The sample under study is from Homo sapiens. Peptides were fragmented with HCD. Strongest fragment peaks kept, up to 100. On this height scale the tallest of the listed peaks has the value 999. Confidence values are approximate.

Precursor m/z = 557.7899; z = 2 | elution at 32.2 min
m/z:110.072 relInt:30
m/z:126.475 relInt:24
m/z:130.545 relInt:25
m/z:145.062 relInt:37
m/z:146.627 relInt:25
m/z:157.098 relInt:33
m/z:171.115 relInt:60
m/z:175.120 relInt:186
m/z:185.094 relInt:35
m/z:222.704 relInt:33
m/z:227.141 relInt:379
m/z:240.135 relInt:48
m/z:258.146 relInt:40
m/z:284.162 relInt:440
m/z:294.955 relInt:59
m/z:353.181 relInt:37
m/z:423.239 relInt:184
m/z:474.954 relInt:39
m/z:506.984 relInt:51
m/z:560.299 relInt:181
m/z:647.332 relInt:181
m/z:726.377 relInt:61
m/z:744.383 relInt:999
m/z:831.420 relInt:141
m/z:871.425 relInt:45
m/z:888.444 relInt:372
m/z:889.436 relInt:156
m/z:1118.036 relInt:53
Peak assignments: y(6) (744.383); b(3) (284.162); b(2) (227.141); y(8) (888.444); y(1) (175.120); y(3) (423.239); y(5) (647.332); y(4) (560.299); y(7) (831.420); y(6)-H2O (726.377); int(LG) (171.115); int(LGS-H2O) (240.135); y(8)-NH3 (871.425); int(LGS) (258.146); int(GS) (145.062); b(4)-H2O (353.181); int(SP) (185.094); int(SP-CO) (157.098); imm(H) (110.072)
Possible identities: {"(ac)-ALGSPSHTFR": 0.99}
Molecular formula: C49H75N15O15 | Calculated mass: 1113.5567 Da | Precursor mass error: +7.7 ppm | Cleavages seen: 7 of 9 | Organism: Homo sapiens | Precursor neutral mass: 1113.565 Da